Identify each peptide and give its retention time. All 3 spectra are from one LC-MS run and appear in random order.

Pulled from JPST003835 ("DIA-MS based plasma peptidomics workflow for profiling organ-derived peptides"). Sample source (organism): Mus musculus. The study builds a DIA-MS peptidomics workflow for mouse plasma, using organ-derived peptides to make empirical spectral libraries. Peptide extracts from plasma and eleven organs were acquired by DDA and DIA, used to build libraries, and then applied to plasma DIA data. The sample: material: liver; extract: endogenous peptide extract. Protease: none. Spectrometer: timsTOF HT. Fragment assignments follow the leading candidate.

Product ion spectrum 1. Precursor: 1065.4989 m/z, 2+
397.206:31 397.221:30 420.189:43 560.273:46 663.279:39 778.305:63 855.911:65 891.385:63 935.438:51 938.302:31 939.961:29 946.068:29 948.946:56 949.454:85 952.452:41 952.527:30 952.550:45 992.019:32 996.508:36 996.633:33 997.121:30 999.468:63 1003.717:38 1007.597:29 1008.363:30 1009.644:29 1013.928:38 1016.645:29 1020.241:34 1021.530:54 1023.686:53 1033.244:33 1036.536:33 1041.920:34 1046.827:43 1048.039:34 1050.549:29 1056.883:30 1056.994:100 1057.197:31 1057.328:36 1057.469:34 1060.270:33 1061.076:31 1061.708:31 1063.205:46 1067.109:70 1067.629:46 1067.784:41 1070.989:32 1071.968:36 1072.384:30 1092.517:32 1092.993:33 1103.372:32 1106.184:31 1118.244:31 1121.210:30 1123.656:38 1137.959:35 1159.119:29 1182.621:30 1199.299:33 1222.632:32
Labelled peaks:
y3 420.189
y6 663.279
y7 778.305
y8 891.385
b4 397.206
b5 560.273
b9 1092.517
b15²⁺ 855.911
b16²⁺ 948.946
b17²⁺ 999.468
precursor-NH3²⁺ 1056.994
b16²⁺ 13C 949.454
Possible identities: {"DPAIYFKEQFLDGDAWTN": "99%"}
tR = 44.9 min

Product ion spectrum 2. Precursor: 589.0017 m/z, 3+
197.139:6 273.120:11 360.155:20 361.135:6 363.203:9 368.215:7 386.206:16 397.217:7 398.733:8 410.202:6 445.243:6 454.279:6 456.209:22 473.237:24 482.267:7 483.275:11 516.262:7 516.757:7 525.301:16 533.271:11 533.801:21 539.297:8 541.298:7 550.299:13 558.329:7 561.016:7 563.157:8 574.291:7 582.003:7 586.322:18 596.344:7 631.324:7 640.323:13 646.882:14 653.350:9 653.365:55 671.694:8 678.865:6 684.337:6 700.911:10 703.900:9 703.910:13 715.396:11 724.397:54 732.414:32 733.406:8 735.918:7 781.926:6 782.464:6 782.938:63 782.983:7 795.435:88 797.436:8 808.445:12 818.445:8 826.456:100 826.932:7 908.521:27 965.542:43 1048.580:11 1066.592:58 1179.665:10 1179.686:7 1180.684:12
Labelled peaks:
y4 525.301
y5 596.344
y6 653.365
y7 724.397
y8 795.435
y9 908.521
y10 965.542
y10²⁺ 483.275
y11 1066.592
y11²⁺ 533.801
y12 1179.665
y13²⁺ 646.882
y14²⁺ 703.900
y15²⁺ 732.414
y16²⁺ 782.938
y17²⁺ 826.456
b5 473.237
b6 586.322
y11-H2O 1048.580
b5-NH3 456.209
a5 445.243
a6 558.329
TGN internal 273.120
TGNI internal 386.206
Possible identities: {"ISTGNIITGLAAGAKSYK": "99%"}
tR = 31.8 min

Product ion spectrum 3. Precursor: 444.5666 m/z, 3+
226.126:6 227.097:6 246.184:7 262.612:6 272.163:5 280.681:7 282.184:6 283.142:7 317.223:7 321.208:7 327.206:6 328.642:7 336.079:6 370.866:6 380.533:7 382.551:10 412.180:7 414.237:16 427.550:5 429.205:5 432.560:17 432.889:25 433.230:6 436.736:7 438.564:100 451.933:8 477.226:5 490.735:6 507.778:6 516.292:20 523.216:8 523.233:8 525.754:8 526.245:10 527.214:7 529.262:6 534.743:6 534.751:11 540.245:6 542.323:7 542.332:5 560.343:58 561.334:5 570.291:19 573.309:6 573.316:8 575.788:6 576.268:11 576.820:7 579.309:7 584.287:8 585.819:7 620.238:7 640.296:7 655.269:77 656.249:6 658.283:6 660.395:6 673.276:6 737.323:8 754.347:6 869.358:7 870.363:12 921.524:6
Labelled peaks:
y2 246.184
y3 317.223
y5 560.343
y9²⁺ 516.292
y10²⁺ 573.309
b4 429.205
b6 673.276
y5-H2O 542.332
y5-NH3²⁺ 272.163
y6-H2O²⁺ 321.208
y9-NH3²⁺ 507.778
b4-NH3 412.180
b5-H2O 540.245
b6-H2O 655.269
b6-NH3 656.249
b7-H2O 754.347
b8-H2O 869.358
b8-NH3 870.363
b10-H2O²⁺ 534.751
b11-H2O²⁺ 584.287
precursor-H2O³⁺ 438.564
VDKA internal 414.237
Possible identities: {"EGNKEDVDKAVK": "99%"}
tR = 5.6 min